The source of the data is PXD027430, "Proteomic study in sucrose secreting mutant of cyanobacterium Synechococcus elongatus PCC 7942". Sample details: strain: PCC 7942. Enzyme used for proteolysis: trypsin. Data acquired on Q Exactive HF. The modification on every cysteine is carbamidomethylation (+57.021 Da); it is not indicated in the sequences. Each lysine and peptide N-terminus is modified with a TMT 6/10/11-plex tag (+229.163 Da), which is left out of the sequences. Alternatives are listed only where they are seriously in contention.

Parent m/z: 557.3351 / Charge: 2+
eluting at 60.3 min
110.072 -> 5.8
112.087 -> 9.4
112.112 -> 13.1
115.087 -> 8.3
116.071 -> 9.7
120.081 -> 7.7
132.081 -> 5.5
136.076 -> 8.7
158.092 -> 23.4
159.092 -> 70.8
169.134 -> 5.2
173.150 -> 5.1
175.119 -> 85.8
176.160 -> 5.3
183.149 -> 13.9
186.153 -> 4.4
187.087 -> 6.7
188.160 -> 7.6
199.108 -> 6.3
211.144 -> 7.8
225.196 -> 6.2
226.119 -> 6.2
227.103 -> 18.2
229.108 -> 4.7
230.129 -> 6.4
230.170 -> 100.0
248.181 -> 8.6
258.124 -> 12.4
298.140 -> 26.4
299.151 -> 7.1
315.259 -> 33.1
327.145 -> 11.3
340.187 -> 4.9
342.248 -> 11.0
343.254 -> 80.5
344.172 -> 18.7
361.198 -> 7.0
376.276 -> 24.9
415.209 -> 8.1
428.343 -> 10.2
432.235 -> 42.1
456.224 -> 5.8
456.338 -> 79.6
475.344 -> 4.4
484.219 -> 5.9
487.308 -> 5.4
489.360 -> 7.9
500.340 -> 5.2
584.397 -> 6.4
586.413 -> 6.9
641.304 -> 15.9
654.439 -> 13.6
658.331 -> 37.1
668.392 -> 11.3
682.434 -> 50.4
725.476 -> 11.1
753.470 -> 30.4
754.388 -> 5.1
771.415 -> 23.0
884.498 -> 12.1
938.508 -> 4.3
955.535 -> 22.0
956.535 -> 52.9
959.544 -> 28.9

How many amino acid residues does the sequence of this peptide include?
7 amino acid residues.

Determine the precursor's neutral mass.
The m/z less the proton mass (1.00728), all multiplied by 2, is 1112.656 Da.

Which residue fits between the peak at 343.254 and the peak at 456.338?
They sit 113.084 apart, and that matches leucine or isoleucine (L/I) (residue mass 113.084).

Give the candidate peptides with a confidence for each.
LLPEAWR (prob. 0.99)

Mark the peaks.
112.087 (imm R-17) | 158.092 (y1-17) | 159.092 (imm W) | 175.119 (y1) | 183.149 (int. LP-28) | 199.108 (int. PE-28) | 211.144 (int. LP) | 227.103 (int. PE) | 230.129 (int. AW-28) | 230.170 (cleaved tag) | 258.124 (int. AW) | 298.140 (int. PEA) | 315.259 (a1) | 340.187 (int. LPE) | 343.254 (b1) | 344.172 (y2-17) | 361.198 (y2) | 415.209 (y3-17) | 428.343 (a2) | 432.235 (y3) | 456.338 (b2) | 484.219 (int. PEAW) | 641.304 (y5-17) | 654.439 (a4) | 658.331 (y5) | 682.434 (b4) | 725.476 (a5) | 753.470 (b5) | 754.388 (y6-17) | 771.415 (y6)

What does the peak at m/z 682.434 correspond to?
Peak m/z 682.434 -> b4: the first 4 residues (LLPE), charge 1+.

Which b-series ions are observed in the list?
b1, b2, b4 and b5.